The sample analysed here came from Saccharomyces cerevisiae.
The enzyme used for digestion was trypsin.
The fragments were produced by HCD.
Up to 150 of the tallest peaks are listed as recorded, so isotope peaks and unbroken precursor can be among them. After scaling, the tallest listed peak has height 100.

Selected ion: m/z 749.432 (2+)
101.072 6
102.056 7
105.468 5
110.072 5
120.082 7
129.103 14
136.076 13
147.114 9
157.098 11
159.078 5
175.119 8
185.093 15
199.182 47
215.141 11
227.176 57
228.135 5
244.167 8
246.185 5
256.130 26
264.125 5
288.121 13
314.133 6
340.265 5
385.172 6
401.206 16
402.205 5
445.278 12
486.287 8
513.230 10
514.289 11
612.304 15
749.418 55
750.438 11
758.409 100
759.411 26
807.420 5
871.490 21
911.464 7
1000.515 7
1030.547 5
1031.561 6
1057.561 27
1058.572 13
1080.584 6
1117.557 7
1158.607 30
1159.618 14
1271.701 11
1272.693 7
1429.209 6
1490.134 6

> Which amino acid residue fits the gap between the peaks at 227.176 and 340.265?
For a gap of 113.089, the match is leucine or isoleucine (L/I), with residue mass 113.084.

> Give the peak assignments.
147.114: y1 +K
246.185: y2 +V
445.278: y4 +AQ
758.409: y7 +PTD
871.490: y8 +I
1057.561: y10 +GE
1158.607: y11 +T
1271.701: y12 +L
227.176: b2 +LL
340.265: b3 +L
129.103: y1-H2O
199.182: a2
159.078: internal TG
215.141: internal LT
228.135: internal QV
288.121: internal TGE
385.172: internal PTDA
401.206: internal LTGE
513.230: internal PTDAQ
612.304: internal PTDAQV
101.072: immonium Q
102.056: immonium E
402.205: internal LTGE+i
759.411: y7+i
1058.572: y10+i
1159.618: y11+i
1272.693: y12+i

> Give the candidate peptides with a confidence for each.
LLLTGEIPTDAQVK
Match probability: 99%
Close rivals: none

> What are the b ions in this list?
b2 and b3.

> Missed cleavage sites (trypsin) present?
No missed cleavages.